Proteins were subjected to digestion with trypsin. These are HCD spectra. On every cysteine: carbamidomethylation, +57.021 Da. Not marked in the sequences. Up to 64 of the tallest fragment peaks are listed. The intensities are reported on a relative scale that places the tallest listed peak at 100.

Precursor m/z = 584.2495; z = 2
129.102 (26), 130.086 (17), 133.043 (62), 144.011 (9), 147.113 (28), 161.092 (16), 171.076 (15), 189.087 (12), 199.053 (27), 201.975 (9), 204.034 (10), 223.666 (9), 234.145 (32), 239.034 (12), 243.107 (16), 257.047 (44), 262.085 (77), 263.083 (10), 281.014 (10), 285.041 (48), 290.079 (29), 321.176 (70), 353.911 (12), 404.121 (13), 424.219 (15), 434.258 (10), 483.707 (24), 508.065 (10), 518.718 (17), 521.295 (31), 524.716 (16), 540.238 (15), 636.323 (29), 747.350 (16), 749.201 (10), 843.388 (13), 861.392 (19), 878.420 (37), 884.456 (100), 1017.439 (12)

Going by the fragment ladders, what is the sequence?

From precursor m/z 584.2495 and charge 2+, the neutral mass comes to 1166.484 Da.

Take water plus a proton (19.018) as the start and read the y series from the C-terminus:
y1 147.113: +128.095 = K
y2 234.145: +87.032 = S
y3 321.176: +87.031 = S
y4 434.258: +113.082 = L/I
y5 521.295: +87.037 = S
y6 636.323: +115.028 = D
y8 878.420: +242.097 = a gap consistent with N + Q
MH+ - last y ion: 289.07 = a gap consistent with C(+57.02) + E

Reading from the N-terminal end, the b series starts at a proton (1.007):
b2 290.079: +289.072 = a gap consistent with C(+57.02) + E
b3 404.121: +114.042 = N

From b 404.121, y 636.323 and the neutral mass: 128.06 = Q

So far the sequence reads [gap 289.072]NQDSLSSK, with masses in place of the unread parts. Mass does not tell L from I, so L stands for either.

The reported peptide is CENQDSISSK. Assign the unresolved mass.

289.072 Da is C(cam)E, whose residues add up to 289.073.
Whole peptide: calculated 1166.487 Da, measured 1166.484.

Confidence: firm, 99%
Fragment assignments:
y1-H2O	129.102
y1-NH3	130.086
a1	133.043
y1	147.113
y2	234.145
int NQ	243.107
a2	262.085
b2	290.079
y3	321.176
b3	404.121
y4	434.258
y5	521.295
y6	636.323
y7-NH3	747.350
y8-NH3	861.392
y8	878.420